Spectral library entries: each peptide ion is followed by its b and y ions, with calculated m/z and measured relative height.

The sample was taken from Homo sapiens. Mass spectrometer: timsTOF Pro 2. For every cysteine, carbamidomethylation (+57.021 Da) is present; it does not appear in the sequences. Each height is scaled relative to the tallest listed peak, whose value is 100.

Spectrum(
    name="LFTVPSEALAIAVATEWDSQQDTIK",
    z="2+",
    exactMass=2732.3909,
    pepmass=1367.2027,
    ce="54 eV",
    peakList=[(260.1969, 18, "y2"), (361.2445, 98, "y3"), (362.2074, 20, "b3"), (461.2758, 65, "b4"), (476.2715, 40, "y4"), (558.3286, 18, "b5"), (604.3301, 58, "y5"), (819.4207, 82, "y7"), (934.4476, 49, "y8"), (958.5244, 73, "b9"), (1120.5270, 100, "y9"), (1142.6456, 96, "b11"), (1213.6827, 20, "b12"), (1249.5696, 44, "y10"), (1312.7511, 25, "b13"), (1350.6172, 65, "y11"), (1383.7882, 18, "b14"), (1421.6543, 20, "y12"), (1520.7228, 53, "y13"), (1591.7599, 42, "y14")]
)

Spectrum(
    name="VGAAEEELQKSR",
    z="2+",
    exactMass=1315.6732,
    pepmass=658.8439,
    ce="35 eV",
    peakList=[(228.1343, 85, "b3"), (631.3886, 100, "y5"), (760.4312, 80, "y6"), (889.4738, 93, "y7"), (1089.5535, 46, "y9")]
)

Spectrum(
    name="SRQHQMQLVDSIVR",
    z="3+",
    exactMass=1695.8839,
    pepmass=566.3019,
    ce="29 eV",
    peakList=[(319.1619, 39, "b5++"), (372.1990, 34, "b3"), (384.6821, 32, "b6++"), (387.2714, 30, "y3"), (448.7114, 100, "b7++"), (465.2744, 36, "y8++"), (474.3035, 35, "y4"), (505.2534, 31, "b8++"), (509.2579, 57, "b4"), (530.7946, 20, "y9++"), (554.7877, 46, "b9++"), (589.3304, 74, "y5"), (612.3011, 26, "b10++"), (637.3165, 23, "b5"), (663.3533, 26, "y11++"), (688.3988, 50, "y6"), (768.3570, 14, "b6"), (801.4828, 30, "y7"), (896.4155, 22, "b7"), (929.5414, 34, "y8"), (1060.5819, 8, "y9"), (1188.6405, 13, "y10"), (1223.5950, 6, "b10")]
)

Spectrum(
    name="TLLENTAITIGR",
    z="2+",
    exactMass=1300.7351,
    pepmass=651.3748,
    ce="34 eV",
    peakList=[(215.1390, 74, "b2"), (328.2231, 55, "b3"), (446.2722, 16, "y4"), (559.3562, 68, "y5"), (630.3933, 84, "y6"), (731.4410, 70, "y7"), (845.4839, 70, "y8"), (957.5251, 43, "b9"), (974.5266, 100, "y9"), (1070.6093, 26, "b10"), (1087.6106, 33, "y10")]
)

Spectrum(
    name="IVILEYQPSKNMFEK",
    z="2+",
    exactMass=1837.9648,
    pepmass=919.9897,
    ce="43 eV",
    peakList=[(213.1598, 33, "b2"), (276.1554, 100, "y2"), (326.2438, 27, "b3"), (423.2238, 21, "y3"), (439.3279, 22, "b4"), (554.2643, 48, "y4"), (568.3705, 84, "b5"), (668.3073, 27, "y5"), (731.4338, 10, "b6"), (859.4924, 24, "b7"), (980.4870, 50, "y8"), (1108.5455, 24, "y9"), (1271.6089, 33, "y10"), (1285.7151, 23, "b11"), (1400.6515, 13, "y11"), (1513.7356, 28, "y12"), (1626.8196, 27, "y13"), (1692.8666, 14, "b14")]
)

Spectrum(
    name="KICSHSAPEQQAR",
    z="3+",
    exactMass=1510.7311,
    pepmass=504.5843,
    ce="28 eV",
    peakList=[(313.6576, 28, "b5++"), (357.1736, 37, "b6++"), (364.6879, 72, "y6++"), (374.2146, 22, "y3"), (392.6922, 3, "b7++"), (441.2185, 8, "b8++"), (489.2490, 18, "b4"), (502.2732, 34, "y4"), (512.2520, 10, "y9++"), (555.7679, 13, "y10++"), (626.3079, 8, "b5"), (631.3158, 25, "y5"), (635.7833, 17, "y11++"), (692.3253, 11, "y12++"), (728.3686, 100, "y6"), (784.3770, 15, "b7"), (799.4057, 21, "y7"), (886.4377, 17, "y8"), (1110.5287, 8, "y10"), (1138.5310, 8, "b10")]
)

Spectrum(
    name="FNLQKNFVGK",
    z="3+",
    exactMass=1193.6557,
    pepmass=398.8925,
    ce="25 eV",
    peakList=[(450.2711, 23, "y4"), (467.2794, 48, "y8++"), (692.4090, 27, "y6"), (820.4676, 100, "y7"), (933.5516, 19, "y8")]
)

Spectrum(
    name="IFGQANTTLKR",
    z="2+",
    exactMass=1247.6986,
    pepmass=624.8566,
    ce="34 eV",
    peakList=[(261.1598, 100, "b2"), (303.2139, 21, "y2"), (318.1812, 94, "b3"), (517.2769, 16, "b5"), (618.3933, 85, "y5"), (732.4363, 73, "y6"), (803.4734, 40, "y7"), (931.5320, 61, "y8"), (988.5534, 68, "y9"), (1135.6218, 16, "y10")]
)

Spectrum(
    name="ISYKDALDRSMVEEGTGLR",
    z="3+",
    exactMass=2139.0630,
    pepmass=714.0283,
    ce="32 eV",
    peakList=[(496.2475, 100, "y9++"), (503.2936, 54, "y5"), (531.7825, 13, "b9++"), (575.2986, 46, "b10++"), (607.3086, 54, "b5"), (617.8141, 30, "y11++"), (632.3362, 37, "y6"), (640.8188, 52, "b11++"), (678.3457, 38, "b6"), (731.8696, 26, "y13++"), (761.3788, 53, "y7"), (767.3881, 26, "y14++"), (824.9016, 90, "y15++"), (860.4472, 61, "y8"), (888.9491, 50, "y16++"), (926.9409, 11, "b17++"), (970.4807, 30, "y17++"), (991.4877, 55, "y9"), (1013.9968, 26, "y18++"), (1078.5198, 11, "y10"), (1234.6208, 49, "y11"), (1379.6987, 11, "b12"), (1533.7689, 11, "y14")]
)

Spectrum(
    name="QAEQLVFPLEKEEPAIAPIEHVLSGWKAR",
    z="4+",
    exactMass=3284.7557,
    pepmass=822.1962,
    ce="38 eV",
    peakList=[(329.1456, 50, "b3"), (527.3013, 56, "y9++"), (591.8226, 40, "y10++"), (617.3518, 31, "y5"), (696.8910, 94, "y12++"), (704.3839, 50, "y6"), (732.4095, 34, "y13++"), (816.4250, 84, "b7"), (817.4679, 15, "y7"), (824.4701, 97, "y15++"), (872.9965, 32, "y16++"), (916.5363, 79, "y8"), (1002.0391, 43, "y18++"), (1053.5952, 34, "y9"), (1066.0865, 100, "y19++"), (1130.6079, 56, "y20++"), (1182.6378, 50, "y10"), (1392.7747, 32, "y12"), (1543.8373, 19, "y27++")]
)